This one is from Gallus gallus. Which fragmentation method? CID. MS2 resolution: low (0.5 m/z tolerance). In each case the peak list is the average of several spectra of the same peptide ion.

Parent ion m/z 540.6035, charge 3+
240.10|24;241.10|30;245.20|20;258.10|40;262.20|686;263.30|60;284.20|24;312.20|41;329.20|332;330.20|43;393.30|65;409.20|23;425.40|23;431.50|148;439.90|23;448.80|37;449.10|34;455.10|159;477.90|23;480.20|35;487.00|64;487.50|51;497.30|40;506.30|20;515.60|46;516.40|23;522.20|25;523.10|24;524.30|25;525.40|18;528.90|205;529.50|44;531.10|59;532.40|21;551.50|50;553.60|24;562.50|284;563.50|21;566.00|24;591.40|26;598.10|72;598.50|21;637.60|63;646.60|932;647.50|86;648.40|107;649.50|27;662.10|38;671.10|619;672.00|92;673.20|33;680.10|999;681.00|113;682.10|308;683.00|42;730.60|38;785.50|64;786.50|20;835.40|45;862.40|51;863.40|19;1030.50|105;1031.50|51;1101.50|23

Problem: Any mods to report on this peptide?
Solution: Yes, it has carbamidomethylation on C1.

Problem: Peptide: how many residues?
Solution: Residue count: 15.

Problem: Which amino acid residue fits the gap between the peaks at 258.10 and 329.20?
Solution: Between the peaks lies a gap of 71.10, matching alanine (A), for which the residue mass is 71.04.

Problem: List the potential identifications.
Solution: C[+57.0215]PAPAPLQHGTIDSR
Assignment confidence: firm

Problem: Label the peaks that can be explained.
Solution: b2-H2O = 240.10, b2 = 258.10, y2 = 262.20, b3 = 329.20, y12+++ = 431.50, y13+++ = 455.10, b5 = 497.30, y10++ = 562.50, b11++ = 566.00, y5 = 591.40, y11++ = 598.10, y12++ = 646.60, y6 = 648.40, y6 isotope = 649.50, b13-H2O++ = 671.10, b13++ = 680.10, y13++ = 682.10, y14++ = 730.60, y7 = 785.50, y7 isotope = 786.50, b8 = 835.40

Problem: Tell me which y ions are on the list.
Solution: y2, y5, y6, y7, y10, y11, y12, y13 and y14.

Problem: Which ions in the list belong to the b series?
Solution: b2, b3, b5, b8, b11 and b13.